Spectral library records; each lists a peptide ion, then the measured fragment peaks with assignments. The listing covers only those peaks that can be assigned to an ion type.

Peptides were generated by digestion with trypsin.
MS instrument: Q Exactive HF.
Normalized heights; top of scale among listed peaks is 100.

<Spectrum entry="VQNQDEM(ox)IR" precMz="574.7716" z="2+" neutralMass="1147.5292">
<ions>
  <ion mz="158.093" intensity="14.4" ion="y1-NH3"/>
  <ion mz="175.119" intensity="65.3" ion="y1"/>
  <ion mz="211.108" intensity="28.8" ion="b2-NH3"/>
  <ion mz="228.135" intensity="31.5" ion="b2"/>
  <ion mz="288.202" intensity="14.5" ion="y2"/>
  <ion mz="371.238" intensity="18.8" ion="y3-CH4SO"/>
  <ion mz="395.183" intensity="7.8" ion="y6-H2O^2"/>
  <ion mz="435.240" intensity="9.6" ion="y3"/>
  <ion mz="500.285" intensity="39.2" ion="y4-CH4SO"/>
  <ion mz="564.282" intensity="19.6" ion="y4"/>
  <ion mz="615.305" intensity="23.9" ion="y5-CH4SO"/>
  <ion mz="679.301" intensity="15.9" ion="y5"/>
  <ion mz="743.366" intensity="22.4" ion="y6-CH4SO"/>
  <ion mz="857.411" intensity="100.0" ion="y7-CH4SO"/>
  <ion mz="921.404" intensity="21.3" ion="y7"/>
</ions>
</Spectrum>
Conf.: secure

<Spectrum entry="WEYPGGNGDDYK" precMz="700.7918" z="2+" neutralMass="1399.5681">
<ions>
  <ion mz="129.102" intensity="100.0" ion="y1-H2O"/>
  <ion mz="130.087" intensity="16.2" ion="y1-NH3"/>
  <ion mz="136.076" intensity="78.9" ion="imm. Y"/>
  <ion mz="147.113" intensity="27.5" ion="y1"/>
  <ion mz="159.091" intensity="79.0" ion="imm. W"/>
  <ion mz="212.103" intensity="17.6" ion="int(PGG)"/>
  <ion mz="288.135" intensity="52.5" ion="a2"/>
  <ion mz="310.175" intensity="45.8" ion="y2"/>
  <ion mz="316.129" intensity="90.2" ion="b2"/>
  <ion mz="326.143" intensity="8.7" ion="int(PGGN)"/>
  <ion mz="498.194" intensity="25.8" ion="int(PGGNGD)"/>
  <ion mz="597.250" intensity="14.5" ion="y5"/>
  <ion mz="768.317" intensity="19.0" ion="y7"/>
  <ion mz="825.339" intensity="26.3" ion="y8"/>
  <ion mz="922.387" intensity="78.7" ion="y9"/>
  <ion mz="1085.460" intensity="11.9" ion="y10"/>
</ions>
</Spectrum>
Conf.: secure

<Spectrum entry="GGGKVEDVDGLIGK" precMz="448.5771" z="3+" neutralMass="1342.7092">
<ions>
  <ion mz="129.102" intensity="100.0" ion="y1-H2O"/>
  <ion mz="130.087" intensity="11.7" ion="y1-NH3"/>
  <ion mz="147.113" intensity="31.4" ion="y1"/>
  <ion mz="186.124" intensity="36.7" ion="y2-H2O"/>
  <ion mz="187.109" intensity="16.3" ion="y2-NH3"/>
  <ion mz="204.134" intensity="55.1" ion="y2"/>
  <ion mz="286.140" intensity="22.9" ion="int(DGL)"/>
  <ion mz="300.162" intensity="15.4" ion="b4"/>
  <ion mz="317.218" intensity="32.8" ion="y3"/>
  <ion mz="342.216" intensity="12.6" ion="int(GGKV)"/>
  <ion mz="381.227" intensity="12.8" ion="b5-H2O"/>
  <ion mz="399.238" intensity="14.9" ion="b5"/>
  <ion mz="487.326" intensity="11.7" ion="y5"/>
  <ion mz="602.354" intensity="16.0" ion="y6"/>
  <ion mz="643.303" intensity="38.4" ion="b7"/>
</ions>
</Spectrum>
Conf.: secure

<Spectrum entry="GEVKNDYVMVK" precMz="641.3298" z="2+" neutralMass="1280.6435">
<ions>
  <ion mz="129.102" intensity="100.0" ion="y1-H2O"/>
  <ion mz="130.086" intensity="25.8" ion="y1-NH3"/>
  <ion mz="136.076" intensity="25.6" ion="imm. Y"/>
  <ion mz="147.113" intensity="29.4" ion="y1"/>
  <ion mz="159.076" intensity="10.9" ion="a2"/>
  <ion mz="187.071" intensity="17.1" ion="b2"/>
  <ion mz="228.170" intensity="9.2" ion="y2-H2O"/>
  <ion mz="246.180" intensity="21.5" ion="y2"/>
  <ion mz="286.139" intensity="8.5" ion="b3"/>
  <ion mz="358.174" intensity="4.3" ion="int(KND)"/>
  <ion mz="377.220" intensity="11.3" ion="y3"/>
  <ion mz="378.166" intensity="5.4" ion="int(DYV)"/>
  <ion mz="393.140" intensity="13.9" ion="int(NDY)"/>
  <ion mz="492.207" intensity="7.2" ion="int(NDYV)"/>
  <ion mz="639.356" intensity="5.0" ion="y5"/>
  <ion mz="643.307" intensity="4.4" ion="b6"/>
  <ion mz="806.358" intensity="10.6" ion="b7"/>
  <ion mz="868.418" intensity="11.9" ion="y7"/>
  <ion mz="905.428" intensity="9.8" ion="b8"/>
</ions>
</Spectrum>
Conf.: secure